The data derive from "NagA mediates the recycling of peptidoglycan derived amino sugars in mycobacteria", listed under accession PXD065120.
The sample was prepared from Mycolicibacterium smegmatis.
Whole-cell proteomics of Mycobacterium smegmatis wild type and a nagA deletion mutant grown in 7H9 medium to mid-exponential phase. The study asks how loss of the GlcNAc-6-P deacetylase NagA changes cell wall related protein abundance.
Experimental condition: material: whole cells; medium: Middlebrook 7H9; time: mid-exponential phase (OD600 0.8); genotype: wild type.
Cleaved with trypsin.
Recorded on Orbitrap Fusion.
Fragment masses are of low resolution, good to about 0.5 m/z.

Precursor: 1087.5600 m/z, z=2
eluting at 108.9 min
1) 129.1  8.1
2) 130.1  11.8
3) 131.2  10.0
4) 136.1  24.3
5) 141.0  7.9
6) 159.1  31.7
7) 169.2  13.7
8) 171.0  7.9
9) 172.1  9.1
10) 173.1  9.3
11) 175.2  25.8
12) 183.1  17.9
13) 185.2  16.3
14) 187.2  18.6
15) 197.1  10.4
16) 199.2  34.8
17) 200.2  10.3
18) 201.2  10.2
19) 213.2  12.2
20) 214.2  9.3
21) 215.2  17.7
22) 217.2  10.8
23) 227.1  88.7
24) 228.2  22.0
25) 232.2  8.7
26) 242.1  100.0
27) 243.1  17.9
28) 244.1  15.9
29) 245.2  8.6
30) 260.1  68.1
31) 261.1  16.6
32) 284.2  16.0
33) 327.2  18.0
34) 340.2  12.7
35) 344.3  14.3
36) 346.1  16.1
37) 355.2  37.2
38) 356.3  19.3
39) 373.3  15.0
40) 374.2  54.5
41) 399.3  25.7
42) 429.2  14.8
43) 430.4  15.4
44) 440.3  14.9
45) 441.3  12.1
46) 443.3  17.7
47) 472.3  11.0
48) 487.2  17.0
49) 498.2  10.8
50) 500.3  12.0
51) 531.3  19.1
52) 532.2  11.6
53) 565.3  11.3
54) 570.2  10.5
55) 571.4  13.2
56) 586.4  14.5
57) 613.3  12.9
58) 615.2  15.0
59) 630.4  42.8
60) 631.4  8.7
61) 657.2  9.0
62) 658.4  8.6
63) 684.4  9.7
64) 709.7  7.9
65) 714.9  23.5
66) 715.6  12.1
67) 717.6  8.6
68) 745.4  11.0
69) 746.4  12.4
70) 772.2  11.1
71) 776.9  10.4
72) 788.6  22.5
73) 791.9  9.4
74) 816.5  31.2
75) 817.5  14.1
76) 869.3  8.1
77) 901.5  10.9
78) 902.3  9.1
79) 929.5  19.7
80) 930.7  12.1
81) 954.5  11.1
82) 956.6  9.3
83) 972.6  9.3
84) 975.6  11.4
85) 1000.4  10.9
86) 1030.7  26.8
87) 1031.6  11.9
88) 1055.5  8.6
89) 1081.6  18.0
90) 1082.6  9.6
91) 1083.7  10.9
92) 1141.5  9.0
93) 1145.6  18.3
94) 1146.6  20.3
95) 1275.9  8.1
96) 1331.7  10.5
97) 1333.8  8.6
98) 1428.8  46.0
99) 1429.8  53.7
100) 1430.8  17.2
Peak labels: 242.1 (b3-H2O) | 260.1 (b3) | 1429.8 (b13) | 1428.8 (y13) | 630.4 (y6) | 355.2 (b4-H2O) | 816.5 (y8) | 1030.7 (y10) | 175.2 (y1) | 714.9 (y13(2+)) | 788.6 (y14(2+)) | 929.5 (y9) | 531.3 (y5) | 1145.6 (y11) | 1430.8 (b13 M+1) | 430.4 (y4) | 373.3 (b4) | 817.5 (y8 M+1) | 571.4 (a6) | 746.4 (b7) | 930.7 (y9 M+1) | 1031.6 (y10 M+1) | 745.4 (y7) | 901.5 (y16(2+)) | 1331.7 (y12) | 232.2 (a3) | 631.4 (y6 M+1) | 141.0 (b2-H2O)
First choice: SATLPEFPWDTLADVTALAR
Estimated confidence: secure, 99%
Error: -0.0 ppm
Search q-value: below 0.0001
Protein match: Aminotransferase (MSMEG_5121, A0R2I0)